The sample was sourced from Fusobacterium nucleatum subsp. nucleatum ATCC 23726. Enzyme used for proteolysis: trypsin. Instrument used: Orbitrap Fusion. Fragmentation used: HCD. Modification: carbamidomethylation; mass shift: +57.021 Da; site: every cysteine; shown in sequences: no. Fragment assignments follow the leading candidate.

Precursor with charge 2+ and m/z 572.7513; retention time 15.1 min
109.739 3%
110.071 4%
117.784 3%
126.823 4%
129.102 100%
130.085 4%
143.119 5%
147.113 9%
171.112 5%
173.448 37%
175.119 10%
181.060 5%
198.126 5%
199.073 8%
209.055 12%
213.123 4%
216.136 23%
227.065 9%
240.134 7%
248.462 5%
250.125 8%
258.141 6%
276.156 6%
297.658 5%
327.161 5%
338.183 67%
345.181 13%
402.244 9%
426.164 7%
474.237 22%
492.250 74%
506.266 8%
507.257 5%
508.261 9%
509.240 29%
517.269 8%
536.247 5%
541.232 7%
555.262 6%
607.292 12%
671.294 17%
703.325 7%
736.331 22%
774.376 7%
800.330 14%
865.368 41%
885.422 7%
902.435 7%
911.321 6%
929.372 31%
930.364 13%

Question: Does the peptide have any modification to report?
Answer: Yes, specifically oxidation on M6.

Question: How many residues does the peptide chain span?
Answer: The peptide is 9 residues long.

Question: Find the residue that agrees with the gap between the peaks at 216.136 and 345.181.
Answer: Gap 129.045: glutamate (E), residue mass 129.043.

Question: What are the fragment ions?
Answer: 175.119 y(1); 198.126 b(2)-H2O; 216.136 b(2); 338.183 y(2); 345.181 b(3); 536.247 y(4)-CH4SO; 671.294 y(5); 736.331 y(6)-CH4SO; 800.330 y(6); 865.368 y(7)-CH4SO; 929.372 y(7)

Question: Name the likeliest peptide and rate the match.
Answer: SKEEAM(ox)DYR
Assignment confidence: very strong, 99%

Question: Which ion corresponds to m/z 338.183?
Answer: m/z 338.183 is due to y(2), that is, the last 2 residues (YR), charge 1+.